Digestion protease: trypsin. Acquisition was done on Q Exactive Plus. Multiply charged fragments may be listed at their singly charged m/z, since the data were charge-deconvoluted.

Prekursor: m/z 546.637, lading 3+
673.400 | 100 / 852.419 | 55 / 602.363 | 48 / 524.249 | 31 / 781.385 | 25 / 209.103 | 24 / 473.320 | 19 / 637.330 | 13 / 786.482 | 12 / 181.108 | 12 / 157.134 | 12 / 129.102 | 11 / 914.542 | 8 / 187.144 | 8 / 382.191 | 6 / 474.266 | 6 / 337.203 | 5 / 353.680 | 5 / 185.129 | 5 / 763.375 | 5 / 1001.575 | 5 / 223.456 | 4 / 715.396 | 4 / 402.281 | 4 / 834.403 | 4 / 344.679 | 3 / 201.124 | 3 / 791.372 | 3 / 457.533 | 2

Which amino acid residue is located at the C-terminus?
K, that is, lysine.

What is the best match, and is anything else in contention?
{"HATVDLSGALAEAVRK": "99%"}

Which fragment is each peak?
129.102 y1-18, 157.134 int(AL-28), 181.108 a2, 185.129 int(AL), 201.124 int(TV), 209.103 b2, 337.203 y6^2, 353.680 b7-18^2, 382.191 b8-18^2, 402.281 y3, 473.320 y4, 524.249 b5, 602.363 y5, 637.330 b6, 673.400 y6, 715.396 y14^2, 763.375 b8-18, 781.385 b8, 786.482 y7, 834.403 b9-18, 852.419 b9, 914.542 y9, 1001.575 y10

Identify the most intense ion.
m/z 673.400 = y6; the last 6 residues (AEAVRK), charge 1+.

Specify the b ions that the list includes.
b2, b5, b6, b8 and b9.